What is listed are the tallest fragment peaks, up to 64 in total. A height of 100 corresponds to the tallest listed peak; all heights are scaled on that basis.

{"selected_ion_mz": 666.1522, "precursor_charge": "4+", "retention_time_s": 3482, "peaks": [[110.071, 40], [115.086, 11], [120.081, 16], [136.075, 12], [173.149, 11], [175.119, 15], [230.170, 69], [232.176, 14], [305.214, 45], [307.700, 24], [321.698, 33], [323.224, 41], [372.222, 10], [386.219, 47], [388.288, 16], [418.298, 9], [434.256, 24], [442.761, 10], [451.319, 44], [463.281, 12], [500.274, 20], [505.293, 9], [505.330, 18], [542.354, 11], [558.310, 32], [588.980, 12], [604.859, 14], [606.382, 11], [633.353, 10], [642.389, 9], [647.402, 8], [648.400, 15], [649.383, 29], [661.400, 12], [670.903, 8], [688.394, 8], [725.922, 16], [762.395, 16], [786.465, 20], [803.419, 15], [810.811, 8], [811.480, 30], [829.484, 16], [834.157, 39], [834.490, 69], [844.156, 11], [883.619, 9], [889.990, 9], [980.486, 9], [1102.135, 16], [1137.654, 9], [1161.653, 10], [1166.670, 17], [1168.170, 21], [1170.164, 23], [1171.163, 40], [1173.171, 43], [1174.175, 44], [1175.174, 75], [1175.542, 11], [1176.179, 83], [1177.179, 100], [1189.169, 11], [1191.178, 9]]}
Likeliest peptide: [TMTpro]-EAQE[Methyl]K[TMTpro]LEQAEK[TMTpro]K[TMTpro] [weak, 40%]
Matched peaks: 305.214 is cleaved tag, 434.256 is b1, 451.319 is y1, 505.293 is b2, 542.354 is y4^2+, 604.859 is b5^2+, 606.382 is y5^2+, 633.353 is b3, 661.400 is b6^2+, 670.903 is y6^2+, 725.922 is b7^2+, 883.619 is y2, 889.990 is b10^2+

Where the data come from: The sample is from Homo sapiens. Digestion protease: trypsin. Spectra from Orbitrap Exploris 480, fragmentation method HCD.